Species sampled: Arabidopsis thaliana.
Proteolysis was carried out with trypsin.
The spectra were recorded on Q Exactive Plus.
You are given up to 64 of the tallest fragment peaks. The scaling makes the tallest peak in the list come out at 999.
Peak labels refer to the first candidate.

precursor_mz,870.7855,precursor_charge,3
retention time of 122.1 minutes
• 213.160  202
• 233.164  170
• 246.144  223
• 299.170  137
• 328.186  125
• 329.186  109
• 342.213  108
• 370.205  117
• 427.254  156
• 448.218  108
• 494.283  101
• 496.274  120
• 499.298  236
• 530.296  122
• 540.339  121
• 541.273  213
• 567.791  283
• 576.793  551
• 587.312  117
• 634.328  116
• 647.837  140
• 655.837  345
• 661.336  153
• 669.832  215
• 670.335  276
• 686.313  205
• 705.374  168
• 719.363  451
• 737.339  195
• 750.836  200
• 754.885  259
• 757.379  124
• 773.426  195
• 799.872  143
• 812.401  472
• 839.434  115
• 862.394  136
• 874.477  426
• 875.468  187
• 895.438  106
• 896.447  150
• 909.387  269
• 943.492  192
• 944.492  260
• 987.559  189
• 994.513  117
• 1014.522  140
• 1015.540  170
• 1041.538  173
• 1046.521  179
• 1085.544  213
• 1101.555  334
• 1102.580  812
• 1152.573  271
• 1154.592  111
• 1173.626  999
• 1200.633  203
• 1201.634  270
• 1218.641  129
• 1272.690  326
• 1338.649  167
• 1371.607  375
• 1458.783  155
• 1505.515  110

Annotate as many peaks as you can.
530.296 (y5), 773.426 (y7 +SR), 874.477 (y8 +T), 987.559 (y9 +I), 494.283 (y9^2), 1102.580 (y10 +D), 1173.626 (y11 +A), 587.312 (y11^2), 1272.690 (y12 +V), 1458.783 (y13 +W), 661.336 (b5), 895.438 (b7 +PH), 448.218 (b7^2), 994.513 (b8 +V), 541.273 (b9^2 +S), 1152.573 (b10 +A), 576.793 (b10^2), 1338.649 (b11 +W), 669.832 (b11^2), 719.363 (b12^2 +V), 754.885 (b13^2 +A), 812.401 (b14^2 +D), 329.186 (y3-17), 1085.544 (y10-17), 567.791 (b10-18^2), 233.164 (a2), 670.335 (b11^2 13C)

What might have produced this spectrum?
{"LFDERPHVSAWVADITSRPSAQK": "almost certain, 99%"}

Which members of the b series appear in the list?
b5, b7, b8, b9, b10, b11, b12, b13 and b14.

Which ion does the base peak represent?
The peak at m/z 1173.626 is y11: the last 11 residues (ADITSRPSAQK), charge 1+.

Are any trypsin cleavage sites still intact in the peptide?
None were missed.